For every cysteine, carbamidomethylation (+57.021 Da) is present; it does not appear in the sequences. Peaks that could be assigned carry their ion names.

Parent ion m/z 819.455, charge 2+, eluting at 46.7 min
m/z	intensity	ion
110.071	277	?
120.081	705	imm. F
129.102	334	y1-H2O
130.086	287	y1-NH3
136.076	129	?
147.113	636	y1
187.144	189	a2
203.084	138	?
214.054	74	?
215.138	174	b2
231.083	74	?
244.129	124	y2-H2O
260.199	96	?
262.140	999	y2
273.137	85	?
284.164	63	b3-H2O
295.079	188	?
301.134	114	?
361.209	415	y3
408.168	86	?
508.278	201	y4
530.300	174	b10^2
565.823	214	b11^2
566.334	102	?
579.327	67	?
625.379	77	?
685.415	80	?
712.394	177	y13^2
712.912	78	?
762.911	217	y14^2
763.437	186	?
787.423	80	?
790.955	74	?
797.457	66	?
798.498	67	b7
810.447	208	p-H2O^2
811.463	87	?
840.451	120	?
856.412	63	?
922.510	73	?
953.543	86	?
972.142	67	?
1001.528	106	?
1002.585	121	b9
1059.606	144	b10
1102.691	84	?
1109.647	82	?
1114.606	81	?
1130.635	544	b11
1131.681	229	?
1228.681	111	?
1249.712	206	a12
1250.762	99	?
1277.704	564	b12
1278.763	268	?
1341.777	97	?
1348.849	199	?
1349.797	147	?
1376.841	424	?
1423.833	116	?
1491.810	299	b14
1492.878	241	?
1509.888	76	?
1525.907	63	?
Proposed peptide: LTSNLRIGFGAFVDK (near certain, 99%)
Modified residues: none | Molecular formula: C75H120N20O21 | Explained intensity: 59% | Residues the ladder does not order: S3-I7, G8-F9

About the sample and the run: organism=Homo sapiens. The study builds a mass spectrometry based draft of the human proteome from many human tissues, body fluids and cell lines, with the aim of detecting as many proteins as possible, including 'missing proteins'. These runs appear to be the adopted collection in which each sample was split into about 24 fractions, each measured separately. Proteins were digested with trypsin. Fragmented by HCD.